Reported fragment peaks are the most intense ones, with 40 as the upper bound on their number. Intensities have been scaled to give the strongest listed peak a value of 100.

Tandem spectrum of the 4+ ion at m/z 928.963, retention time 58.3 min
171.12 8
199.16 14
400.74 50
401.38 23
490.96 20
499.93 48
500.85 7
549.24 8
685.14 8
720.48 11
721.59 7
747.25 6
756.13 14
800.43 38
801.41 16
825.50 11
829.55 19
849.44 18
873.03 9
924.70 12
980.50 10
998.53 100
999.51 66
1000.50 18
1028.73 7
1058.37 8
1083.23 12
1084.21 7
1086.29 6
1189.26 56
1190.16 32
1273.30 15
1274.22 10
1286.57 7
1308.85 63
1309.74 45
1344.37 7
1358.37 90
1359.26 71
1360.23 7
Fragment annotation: 800.43: y8, 400.74: y8++, 998.53: y10, 499.93: y10++, 549.24: y11++, 1028.73: y21++, 1286.57: y26++, 720.48: b13++, 756.13: b14++, 829.55: b15++, 1083.23: b20++, 1189.26: b22++, 825.50: b23+++, 1273.30: b24++, 849.44: b24+++, 1308.85: b25++, 873.03: b25+++, 1358.37: b26++, 199.16: b2-NH3, 924.70: p-H2O++++, 801.41: y8 M+1, 999.51: y10 M+1
Proposed sequence: SQSLQDQPTRNLAAFPASHDPDPAAVPTPTATPSAR
Confidence in the match: high
Molecular formula: C159H250N48O55; Calculated monoisotopic mass: 3711.8241 Da; Share of listed intensity explained: 69%; Bond coverage: 11 of 35; Taxon: Mus musculus; Order not shown by the fragments: S1-R10, N11-A13, P16-D20, P21-D22, P27-T28, P29-R36

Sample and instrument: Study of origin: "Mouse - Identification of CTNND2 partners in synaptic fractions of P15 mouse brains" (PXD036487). Sampled organism(s): Mus musculus. Sample details: strain: Swiss; material: brain synaptic membrane fraction; time: postnatal day 15. Digest: trypsin. Setup: Orbitrap Fusion, HCD. Expect fragment mass errors of up to 0.5 m/z.